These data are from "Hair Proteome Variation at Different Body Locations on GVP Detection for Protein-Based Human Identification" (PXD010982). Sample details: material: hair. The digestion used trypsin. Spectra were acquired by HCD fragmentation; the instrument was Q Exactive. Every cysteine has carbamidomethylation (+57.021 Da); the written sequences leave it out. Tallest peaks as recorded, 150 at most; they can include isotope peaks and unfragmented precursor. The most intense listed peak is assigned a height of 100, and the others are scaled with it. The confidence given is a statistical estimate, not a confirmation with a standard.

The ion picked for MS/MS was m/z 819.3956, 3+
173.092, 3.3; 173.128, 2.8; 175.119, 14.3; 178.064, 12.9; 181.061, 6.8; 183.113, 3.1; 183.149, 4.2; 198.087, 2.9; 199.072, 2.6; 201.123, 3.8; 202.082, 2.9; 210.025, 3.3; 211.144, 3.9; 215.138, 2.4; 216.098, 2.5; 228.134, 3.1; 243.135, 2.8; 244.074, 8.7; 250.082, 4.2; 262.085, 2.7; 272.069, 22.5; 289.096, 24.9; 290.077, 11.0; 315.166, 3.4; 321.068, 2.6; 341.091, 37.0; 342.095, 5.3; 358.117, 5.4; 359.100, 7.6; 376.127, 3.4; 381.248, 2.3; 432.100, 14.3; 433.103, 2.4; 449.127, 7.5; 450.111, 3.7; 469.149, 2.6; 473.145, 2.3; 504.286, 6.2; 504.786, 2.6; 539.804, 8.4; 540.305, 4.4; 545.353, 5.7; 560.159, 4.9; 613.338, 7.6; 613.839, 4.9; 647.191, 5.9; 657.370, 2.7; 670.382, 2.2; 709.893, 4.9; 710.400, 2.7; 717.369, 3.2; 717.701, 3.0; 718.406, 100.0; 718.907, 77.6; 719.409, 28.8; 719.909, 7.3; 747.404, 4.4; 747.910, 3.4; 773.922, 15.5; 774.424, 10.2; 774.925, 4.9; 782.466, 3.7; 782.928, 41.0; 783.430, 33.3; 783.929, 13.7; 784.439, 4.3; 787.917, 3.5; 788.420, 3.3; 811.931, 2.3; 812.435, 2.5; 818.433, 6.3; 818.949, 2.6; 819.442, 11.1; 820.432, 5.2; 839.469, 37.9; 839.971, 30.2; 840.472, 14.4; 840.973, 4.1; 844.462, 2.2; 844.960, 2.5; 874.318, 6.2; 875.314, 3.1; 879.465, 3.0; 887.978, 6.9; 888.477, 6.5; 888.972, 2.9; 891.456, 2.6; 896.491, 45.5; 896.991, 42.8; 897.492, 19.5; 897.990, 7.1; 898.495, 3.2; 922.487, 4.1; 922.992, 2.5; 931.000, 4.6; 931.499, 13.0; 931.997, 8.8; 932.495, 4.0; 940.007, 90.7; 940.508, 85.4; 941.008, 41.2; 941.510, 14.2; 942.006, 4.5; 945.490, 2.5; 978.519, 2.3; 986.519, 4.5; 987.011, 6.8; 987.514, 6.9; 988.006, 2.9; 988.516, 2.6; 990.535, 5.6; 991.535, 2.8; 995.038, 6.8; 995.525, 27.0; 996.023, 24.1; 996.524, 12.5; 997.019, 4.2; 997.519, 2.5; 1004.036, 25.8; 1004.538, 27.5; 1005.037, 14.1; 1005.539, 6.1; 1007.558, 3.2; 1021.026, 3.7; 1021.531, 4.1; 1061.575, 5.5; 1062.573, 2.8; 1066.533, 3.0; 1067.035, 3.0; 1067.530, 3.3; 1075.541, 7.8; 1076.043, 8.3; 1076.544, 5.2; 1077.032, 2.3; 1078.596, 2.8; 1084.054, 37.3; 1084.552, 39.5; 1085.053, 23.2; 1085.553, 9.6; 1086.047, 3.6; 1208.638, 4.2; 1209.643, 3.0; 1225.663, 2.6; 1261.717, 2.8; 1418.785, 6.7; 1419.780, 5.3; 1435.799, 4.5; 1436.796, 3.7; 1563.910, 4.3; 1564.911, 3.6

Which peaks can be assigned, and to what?
718.41 is y12^2, 940.01 is y16^2, 940.51 is y16^2 M+1, 718.91 is y12^2 M+1, 896.49 is y15^2, 896.99 is y15^2 M+1, 941.01 is y16^2 M+2, 782.93 is y13^2, 1084.55 is y18^2 M+1, 839.47 is y14^2, 1084.05 is y18^2, 783.43 is y13^2 M+1, 839.97 is y14^2 M+1, 719.41 is y12^2 M+2, 1004.54 is y17^2 M+1, 995.53 is y17-NH3^2, 1004.04 is y17^2, 289.10 is CQ internal, 996.02 is y17-NH3^2 M+1, 1085.05 is y18^2 M+2, 272.07 is b2-H2O, 897.49 is y15^2 M+2, 773.92 is y13-H2O^2, 840.47 is y14^2 M+2, 175.12 is y1, 432.10 is b3-H2O, 941.51 is y16^2 M+3, 1005.04 is y17^2 M+2, 783.93 is y13^2 M+2, 931.50 is y16-NH3^2, 996.52 is y17-NH3^2 M+2, 290.08 is b2, 774.42 is y13-H2O^2 M+1, 1085.55 is y18^2 M+3, 932.00 is y16-NH3^2 M+1, 539.80 is y9^2, 1076.04 is y18-NH3^2 M+1, 1075.54 is y18-NH3^2, 613.34 is y10^2, 449.13 is CCQ internal, 719.91 is y12^2 M+3, 897.99 is y15^2 M+3, 887.98 is y15-NH3^2, 995.04 is y17-H2O^2, 1418.79 is y12-NH3, 888.48 is y15-NH3^2 M+1, 504.29 is y8^2, 874.32 is b7-H2O, 1005.54 is y17^2 M+3, 647.19 is b5-H2O, 545.35 is y4, 990.54 is y8-NH3, 1061.58 is y9-NH3, 358.12 is CQS-H2O internal, 1419.78 is y12-NH3 M+1, 1076.54 is y18-NH3^2 M+2, 560.16 is b4-H2O, 709.89 is y12-NH3^2, 613.84 is y10^2 M+1, 774.93 is y13-H2O^2 M+2, 931.00 is y16-H2O^2, 1435.80 is y12, 540.31 is y9^2 M+1, 183.15 is PL-CO internal, 997.02 is y17-NH3^2 M+3, 1208.64 is y10-NH3, 840.97 is y14^2 M+3, 932.50 is y16-NH3^2 M+2, 211.14 is PL internal, 1436.80 is y12 M+1, 450.11 is b3, 315.17 is SNL internal, 376.13 is CQS internal, 1007.56 is y8, 875.31 is b7-H2O M+1, 228.13 is NL internal, 1209.64 is y10-NH3 M+1, 202.08 is SN internal, 888.97 is y15-NH3^2 M+2, 198.09 is QS-H2O internal, 243.14 is LE internal, 1062.57 is y9-NH3 M+1, 1078.60 is y9, 991.54 is y8-NH3 M+1, 262.09 is a2, 657.37 is y5-NH3, 710.40 is y12-NH3^2 M+1, 321.07 is CC internal, 504.79 is y8^2 M+1, 1225.66 is y10, 216.10 is QS internal, 215.14 is TL internal, 433.10 is b3-H2O M+1

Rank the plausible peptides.
ECCQSNLEPLFAGYIETLRR (confidence 0.99)

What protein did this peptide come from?
Keratin, type II cuticular Hb3 (KRT83, P78385), residues 150 to 169.

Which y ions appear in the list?
y1, y4, y8, y9, y10, y12, y13, y14, y15, y16, y17 and y18.

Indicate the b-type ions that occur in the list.
b2 and b3.

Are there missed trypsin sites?
Missed cleavage count: 1; located after R19.